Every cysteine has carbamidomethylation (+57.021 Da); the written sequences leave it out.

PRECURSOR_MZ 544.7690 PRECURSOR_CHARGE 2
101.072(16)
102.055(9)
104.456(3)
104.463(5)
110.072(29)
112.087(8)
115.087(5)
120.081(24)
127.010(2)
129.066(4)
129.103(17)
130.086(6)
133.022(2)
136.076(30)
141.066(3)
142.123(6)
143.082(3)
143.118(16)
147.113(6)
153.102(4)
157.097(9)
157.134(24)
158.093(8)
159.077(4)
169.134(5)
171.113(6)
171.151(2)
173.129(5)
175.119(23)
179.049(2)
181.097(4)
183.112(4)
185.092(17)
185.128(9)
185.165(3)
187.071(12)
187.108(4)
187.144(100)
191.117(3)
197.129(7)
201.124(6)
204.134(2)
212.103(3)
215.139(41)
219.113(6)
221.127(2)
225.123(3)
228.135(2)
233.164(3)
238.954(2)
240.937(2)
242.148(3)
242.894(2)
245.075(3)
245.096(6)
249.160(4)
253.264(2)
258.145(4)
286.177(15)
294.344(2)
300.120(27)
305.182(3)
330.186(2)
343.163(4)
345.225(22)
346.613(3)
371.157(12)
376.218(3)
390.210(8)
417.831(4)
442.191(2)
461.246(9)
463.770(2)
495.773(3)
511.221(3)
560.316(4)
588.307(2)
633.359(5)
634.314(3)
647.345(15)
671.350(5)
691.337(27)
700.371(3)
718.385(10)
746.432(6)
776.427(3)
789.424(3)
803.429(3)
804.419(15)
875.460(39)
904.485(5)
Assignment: (+27.99)-GVDAASVAGTGR
Confidence: fairly high, 85%
Modified residues: formylation on the N-terminus; Molecular formula: C43H73N15O18; Mass error: -2.2 ppm; Intensity explained: 20%; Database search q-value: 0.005; Protein match: Dihydrolipoyllysine-residue succinyltransferase component of 2-oxoglutarate dehydrogenase complex (odhB, A0A0H3LYV3); Location: 130-141; Neutral mass: 1087.523 Da; Residues whose order the peaks leave open: G1-V2, G9-G11
Peaks accounted for: 175.119 = y_1, 390.210 = y_4, 461.246 = y_5, 560.316 = y_6, 647.345 = y_7, 718.385 = y_8, 789.424 = y_9, 185.092 = b_2, 300.120 = b_3, 371.157 = b_4, 442.191 = b_5, 158.093 = y_1-NH3, 700.371 = y_8-H2O, 511.221 = b_6-H2O, 157.097 = a_2, 343.163 = a_4, 112.087 = immonium R-NH3

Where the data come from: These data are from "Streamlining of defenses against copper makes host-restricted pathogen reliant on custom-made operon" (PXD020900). The biological material was derived from Bordetella bronchiseptica. Experimental condition: material: cells; medium: Stainer-Scholte medium. Enzymatic digestion was performed using trypsin. Source instrument: Q Exactive.